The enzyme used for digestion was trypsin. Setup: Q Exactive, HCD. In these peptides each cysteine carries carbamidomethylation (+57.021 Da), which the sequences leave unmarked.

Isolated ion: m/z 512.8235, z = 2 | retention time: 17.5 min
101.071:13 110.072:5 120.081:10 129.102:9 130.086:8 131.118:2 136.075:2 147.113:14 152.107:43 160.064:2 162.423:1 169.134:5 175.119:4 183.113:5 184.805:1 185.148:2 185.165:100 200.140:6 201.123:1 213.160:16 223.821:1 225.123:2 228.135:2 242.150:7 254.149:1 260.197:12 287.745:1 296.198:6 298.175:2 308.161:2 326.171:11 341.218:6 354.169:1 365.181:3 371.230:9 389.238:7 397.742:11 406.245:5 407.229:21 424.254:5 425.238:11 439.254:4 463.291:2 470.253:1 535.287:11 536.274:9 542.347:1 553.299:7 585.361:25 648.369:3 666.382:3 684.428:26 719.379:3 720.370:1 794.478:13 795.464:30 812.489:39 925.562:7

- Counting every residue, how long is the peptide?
  Number of residues: 8.

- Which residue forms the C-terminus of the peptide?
  Lysine, symbol K.

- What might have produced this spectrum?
  VIQVK[Crotonyl]EIK (prob. 0.99)

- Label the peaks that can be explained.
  {"101.071": "immonium Q", "129.102": "y1-H2O", "130.086": "y1-NH3", "147.113": "y1", "185.165": "a2", "200.140": "internal QV-CO", "213.160": "b2", "228.135": "internal QV", "242.150": "internal IQ", "260.197": "y2", "296.198": "internal VK[Crotonyl]", "298.175": "internal K[Crotonyl]E-CO", "308.161": "internal K[Crotonyl]E-H2O", "326.171": "internal K[Crotonyl]E", "341.218": "b3", "371.230": "y3-H2O", "389.238": "y3", "397.742": "y6-H2O 2+", "407.229": "internal VK[Crotonyl]E-H2O", "424.254": "internal QVK[Crotonyl]", "425.238": "internal VK[Crotonyl]E", "439.254": "internal K[Crotonyl]EI", "463.291": "y7 2+", "553.299": "internal QVK[Crotonyl]E", "585.361": "y4", "684.428": "y5", "794.478": "y6-H2O", "795.464": "y6-NH3", "812.489": "y6"}

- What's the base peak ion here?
  Assignment for m/z 185.165: a2, i.e. the first 2 residues (VI), charge 1+, minus CO.

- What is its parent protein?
  Translation initiation factor IF-3 (infC, P0A709), residues 90 to 97.

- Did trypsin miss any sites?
  No, none.